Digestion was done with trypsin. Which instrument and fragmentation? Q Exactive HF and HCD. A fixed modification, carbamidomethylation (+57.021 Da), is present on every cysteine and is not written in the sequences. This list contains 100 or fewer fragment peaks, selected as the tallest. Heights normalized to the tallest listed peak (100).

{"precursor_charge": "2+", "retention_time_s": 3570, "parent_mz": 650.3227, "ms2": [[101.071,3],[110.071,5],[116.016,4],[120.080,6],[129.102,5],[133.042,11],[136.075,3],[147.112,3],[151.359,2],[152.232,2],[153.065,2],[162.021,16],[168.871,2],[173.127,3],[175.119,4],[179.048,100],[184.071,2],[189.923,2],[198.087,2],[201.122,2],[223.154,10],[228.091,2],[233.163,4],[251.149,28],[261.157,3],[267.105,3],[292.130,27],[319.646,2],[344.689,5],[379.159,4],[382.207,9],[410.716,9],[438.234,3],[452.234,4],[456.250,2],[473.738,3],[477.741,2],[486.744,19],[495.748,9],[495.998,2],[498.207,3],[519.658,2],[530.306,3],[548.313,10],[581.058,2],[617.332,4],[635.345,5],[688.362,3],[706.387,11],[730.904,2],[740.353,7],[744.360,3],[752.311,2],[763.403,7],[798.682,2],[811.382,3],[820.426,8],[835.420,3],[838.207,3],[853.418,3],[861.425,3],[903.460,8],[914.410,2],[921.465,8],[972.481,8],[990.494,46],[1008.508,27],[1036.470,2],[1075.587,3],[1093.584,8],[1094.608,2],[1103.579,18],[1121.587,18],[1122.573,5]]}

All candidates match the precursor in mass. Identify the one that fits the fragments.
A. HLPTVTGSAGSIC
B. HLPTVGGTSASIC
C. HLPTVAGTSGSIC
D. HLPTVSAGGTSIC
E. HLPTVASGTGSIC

(D)

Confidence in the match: high, 99%
Matched peaks: 179.048 is y1; 990.494 is b11-H2O; 251.149 is b2; 292.130 is y2; 1008.508 is b11; 1121.587 is b12; 1103.579 is b12-H2O; 133.042 is imm(C(cam)); 706.387 is b7; 548.313 is b5; 223.154 is a2; 382.207 is b8^2; 410.716 is b9^2; 495.748 is b11-H2O^2; 903.460 is b10-H2O; 921.465 is b10; 820.426 is b9; 763.403 is b8; 110.071 is imm(H); 635.345 is b6; 344.689 is b7-H2O^2; 379.159 is y3; 452.234 is b10-H2O^2; 617.332 is b6-H2O; 530.306 is b5-H2O; 173.127 is int(TV-CO); 688.362 is b7-H2O; 752.311 is y8; 201.122 is int(TV)